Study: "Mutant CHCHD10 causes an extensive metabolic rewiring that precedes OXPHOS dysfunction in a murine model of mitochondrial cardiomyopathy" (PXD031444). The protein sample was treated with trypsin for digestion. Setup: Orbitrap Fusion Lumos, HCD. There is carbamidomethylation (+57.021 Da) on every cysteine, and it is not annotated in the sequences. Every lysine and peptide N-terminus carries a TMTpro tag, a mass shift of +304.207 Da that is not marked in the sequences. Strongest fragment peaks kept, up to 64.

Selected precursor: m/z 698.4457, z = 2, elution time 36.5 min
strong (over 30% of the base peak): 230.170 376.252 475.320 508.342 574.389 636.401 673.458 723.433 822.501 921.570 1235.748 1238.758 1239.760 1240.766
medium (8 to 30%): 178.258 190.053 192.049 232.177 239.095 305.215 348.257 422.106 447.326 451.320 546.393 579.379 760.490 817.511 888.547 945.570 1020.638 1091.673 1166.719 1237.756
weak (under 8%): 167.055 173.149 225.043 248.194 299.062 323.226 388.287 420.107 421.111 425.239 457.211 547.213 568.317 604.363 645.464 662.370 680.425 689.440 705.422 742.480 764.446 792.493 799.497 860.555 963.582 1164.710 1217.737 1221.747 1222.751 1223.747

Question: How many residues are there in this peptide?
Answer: 9 amino acid residues.

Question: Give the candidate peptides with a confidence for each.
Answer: AVVVSGAGK
Posterior probability: 99%
Next best: none

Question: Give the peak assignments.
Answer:
305.215: tag ion
348.257: a(1)+
376.252: b(1)+
447.326: a(2)+
451.320: y(1)+
475.320: b(2)+
508.342: y(2)+
546.393: a(3)+
574.389: b(3)+
579.379: y(3)+
636.401: y(4)+
645.464: a(4)+
673.458: b(4)+
689.440: prec-H2O++
705.422: y(5)-H2O+
723.433: y(5)+
742.480: b(5)-H2O+
760.490: b(5)+
799.497: b(6)-H2O+
817.511: b(6)+
822.501: y(6)+
860.555: a(7)+
888.547: b(7)+
921.570: y(7)+
945.570: b(8)+
1020.638: y(8)+

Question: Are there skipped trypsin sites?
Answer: Zero missed sites.